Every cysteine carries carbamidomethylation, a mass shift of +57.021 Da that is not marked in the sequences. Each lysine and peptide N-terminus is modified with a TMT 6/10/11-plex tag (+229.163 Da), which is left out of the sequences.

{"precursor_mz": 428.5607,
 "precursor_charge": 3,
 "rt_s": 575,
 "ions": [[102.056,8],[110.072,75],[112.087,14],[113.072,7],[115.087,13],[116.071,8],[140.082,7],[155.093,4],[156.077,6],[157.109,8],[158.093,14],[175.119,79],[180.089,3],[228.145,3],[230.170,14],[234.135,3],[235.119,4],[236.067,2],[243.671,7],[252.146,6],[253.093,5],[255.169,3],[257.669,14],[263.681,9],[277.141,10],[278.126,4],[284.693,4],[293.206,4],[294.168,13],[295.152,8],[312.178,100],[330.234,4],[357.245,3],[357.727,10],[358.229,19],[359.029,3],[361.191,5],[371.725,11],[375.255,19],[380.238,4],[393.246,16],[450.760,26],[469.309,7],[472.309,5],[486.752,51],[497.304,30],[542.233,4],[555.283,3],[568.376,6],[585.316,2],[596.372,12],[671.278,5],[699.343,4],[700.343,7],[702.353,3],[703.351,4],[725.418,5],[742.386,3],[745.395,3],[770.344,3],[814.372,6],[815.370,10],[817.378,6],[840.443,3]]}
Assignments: 175.119 is y(1) +R; 312.178 is y(2) +H; 542.233 is y(4) +DD; 671.278 is y(5) +E; 770.344 is y(6) +V; 358.229 is b(1) +Q; 257.669 is b(2)(2+) +R; 371.725 is b(4)(2+) +VE; 486.752 is b(6)(2+) +DD; 555.283 is b(7)(2+) +H; 157.109 is y(1)-18; 158.093 is y(1)-17; 294.168 is y(2)-18; 295.152 is y(2)-17; 497.304 is b(2)-17; 596.372 is b(3)-17; 725.418 is b(4)-17; 840.443 is b(5)-17; 330.234 is a(1); 253.093 is internal DH; 102.056 is immonium E; 110.072 is immonium H; 112.087 is immonium R-17; 230.170 is whole tag
Best match: QRVEDDHR
P(correct): 0.99
Elemental formula: C49[13C]4H87N18[15N]O18
Precursor error: +1.7 ppm
Intensity explained: 66%
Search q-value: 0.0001
Taxon: Mus musculus

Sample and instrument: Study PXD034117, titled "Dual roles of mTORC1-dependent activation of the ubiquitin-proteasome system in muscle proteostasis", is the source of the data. The material is from Mus musculus. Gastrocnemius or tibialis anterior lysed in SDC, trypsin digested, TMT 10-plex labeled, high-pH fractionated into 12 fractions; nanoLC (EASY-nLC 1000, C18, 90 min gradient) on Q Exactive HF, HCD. Conditions of this sample: material: skeletal muscle. The protein sample was treated with trypsin for digestion. What were the spectra measured on? Q Exactive HF.